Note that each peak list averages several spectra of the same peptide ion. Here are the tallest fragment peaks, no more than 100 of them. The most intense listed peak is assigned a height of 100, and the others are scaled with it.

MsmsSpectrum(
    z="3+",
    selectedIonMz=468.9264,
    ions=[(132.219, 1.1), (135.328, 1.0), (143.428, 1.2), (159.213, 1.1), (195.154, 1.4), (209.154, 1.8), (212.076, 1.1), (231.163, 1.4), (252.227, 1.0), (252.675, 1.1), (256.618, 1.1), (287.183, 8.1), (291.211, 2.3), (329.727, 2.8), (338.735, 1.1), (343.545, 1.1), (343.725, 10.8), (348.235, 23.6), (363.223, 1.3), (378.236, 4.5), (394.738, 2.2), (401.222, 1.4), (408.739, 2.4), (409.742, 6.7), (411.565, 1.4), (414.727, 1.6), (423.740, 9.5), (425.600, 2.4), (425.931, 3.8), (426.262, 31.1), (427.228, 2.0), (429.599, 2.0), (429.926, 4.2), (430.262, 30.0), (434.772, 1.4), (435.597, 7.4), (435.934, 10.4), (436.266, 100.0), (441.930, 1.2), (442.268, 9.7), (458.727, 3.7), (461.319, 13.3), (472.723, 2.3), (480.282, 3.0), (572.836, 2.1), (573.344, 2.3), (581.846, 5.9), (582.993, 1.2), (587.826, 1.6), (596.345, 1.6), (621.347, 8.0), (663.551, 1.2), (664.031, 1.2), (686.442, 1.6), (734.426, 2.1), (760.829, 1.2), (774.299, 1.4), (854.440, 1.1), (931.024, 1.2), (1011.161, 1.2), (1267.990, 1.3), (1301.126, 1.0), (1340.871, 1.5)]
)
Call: (+144.10)-K(+144.10)SS(+79.97)LC(+57.02)IGK(+144.10) - 80% or (+144.10)-K(+144.10)S(+79.97)SLC(+57.02)IGK(+144.10) - 15%
The site of the modification is ambiguous.
Fragment ions, assuming the first:
436.266	prec-H3PO4^3+
348.235	y2
461.319	y3
343.725	b4-H3PO4^2+
423.740	b5-H3PO4^2+
287.183	b3-H3PO4^2+
621.347	y4
480.282	b6-H3PO4^2+
472.723	b5^2+
291.211	y1
573.344	b3-H3PO4
734.426	y5
209.154	b1^2+
686.442	b4-H3PO4
231.163	y3^2+
252.675	b2^2+

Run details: Source species: Plasmodium falciparum. Spectra were acquired by HCD fragmentation.